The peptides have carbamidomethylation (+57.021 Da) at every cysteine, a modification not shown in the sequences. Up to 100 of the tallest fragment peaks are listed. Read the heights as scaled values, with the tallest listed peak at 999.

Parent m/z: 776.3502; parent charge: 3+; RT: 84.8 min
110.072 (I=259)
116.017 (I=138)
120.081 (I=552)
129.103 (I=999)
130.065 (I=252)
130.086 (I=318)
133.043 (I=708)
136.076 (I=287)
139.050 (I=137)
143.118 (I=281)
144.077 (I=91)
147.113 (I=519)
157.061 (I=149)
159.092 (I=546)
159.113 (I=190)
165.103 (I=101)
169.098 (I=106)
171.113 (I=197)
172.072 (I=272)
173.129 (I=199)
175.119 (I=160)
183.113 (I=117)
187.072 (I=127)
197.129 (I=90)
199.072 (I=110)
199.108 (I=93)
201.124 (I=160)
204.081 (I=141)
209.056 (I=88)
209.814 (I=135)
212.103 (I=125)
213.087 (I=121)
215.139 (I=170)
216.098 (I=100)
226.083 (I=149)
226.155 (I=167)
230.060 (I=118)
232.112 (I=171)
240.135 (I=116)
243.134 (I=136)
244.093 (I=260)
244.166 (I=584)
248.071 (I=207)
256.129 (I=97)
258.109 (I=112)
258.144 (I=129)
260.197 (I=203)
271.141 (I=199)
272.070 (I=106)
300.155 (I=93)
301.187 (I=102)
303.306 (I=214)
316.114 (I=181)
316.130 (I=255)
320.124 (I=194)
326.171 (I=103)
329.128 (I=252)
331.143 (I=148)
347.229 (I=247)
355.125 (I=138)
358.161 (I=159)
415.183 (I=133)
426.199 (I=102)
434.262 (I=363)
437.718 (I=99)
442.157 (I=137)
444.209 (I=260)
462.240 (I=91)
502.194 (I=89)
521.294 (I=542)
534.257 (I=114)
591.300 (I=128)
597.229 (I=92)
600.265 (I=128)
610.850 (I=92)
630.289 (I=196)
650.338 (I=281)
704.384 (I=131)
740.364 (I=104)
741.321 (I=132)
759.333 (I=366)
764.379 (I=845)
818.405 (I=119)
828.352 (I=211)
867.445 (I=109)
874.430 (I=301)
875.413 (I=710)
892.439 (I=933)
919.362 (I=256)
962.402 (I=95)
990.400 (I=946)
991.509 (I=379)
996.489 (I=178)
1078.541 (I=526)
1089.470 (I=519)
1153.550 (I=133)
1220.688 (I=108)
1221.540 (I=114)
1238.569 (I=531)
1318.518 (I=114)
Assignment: KEGEWECAVCSVQNESSSLK
Confidence in the match: near certain
Also possible: none in contention
Modified residues: only the fixed ones
Error: +3.5 ppm
Matched intensity: 64%
Bonds covered: 17 of 19
Source protein: E3 SUMO-protein ligase RanBP2 (Ranbp2, Q9ERU9)
Residues: 1617-1636
Species: Mus musculus
Precursor neutral mass: 2326.029 Da
Peak annotations:
y1-18	129.10
y1-17	130.09
imm. C(cam)	133.04
internal AV-28	143.12
y1	147.11
imm. W	159.09
internal AV	171.11
internal SL-28	173.13
internal SL-18	183.11
internal EG	187.07
internal SL	201.12
internal NE-28	216.10
internal NE-18	226.08
internal CS-18	230.06
b2-18	240.14
internal NE	244.09
internal CS	248.07
b2	258.14
y2	260.20
internal EGE	316.11
internal EW	316.13
internal CAV	331.14
y3	347.23
b4-18	426.20
y4	434.26
y8-18^2+	437.72
b4	444.21
internal EGEW	502.19
y5	521.29
b5	630.29
y6	650.34
b6-18	741.32
b6	759.33
y7	764.38
y8-18	874.43
y8-17	875.41
y8	892.44
b7	919.36
a8	962.40
b8	990.40
y9	991.51
y10	1078.54
b9	1089.47
y11-17	1221.54
y11	1238.57
b11-18	1318.52

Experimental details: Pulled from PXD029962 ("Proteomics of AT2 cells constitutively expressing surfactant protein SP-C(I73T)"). Biological source: Mus musculus. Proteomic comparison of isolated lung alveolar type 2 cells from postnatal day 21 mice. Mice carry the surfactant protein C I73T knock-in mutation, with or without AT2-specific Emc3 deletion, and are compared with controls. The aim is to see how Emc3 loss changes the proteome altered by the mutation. Conditions of this sample: strain: C57BL/6J; material: isolated lung alveolar type 2 cells; genotype: Sftpc I73T knock-in (I73T/CreERT). The sample was digested using trypsin. How were the spectra acquired? On Q Exactive HF, using HCD.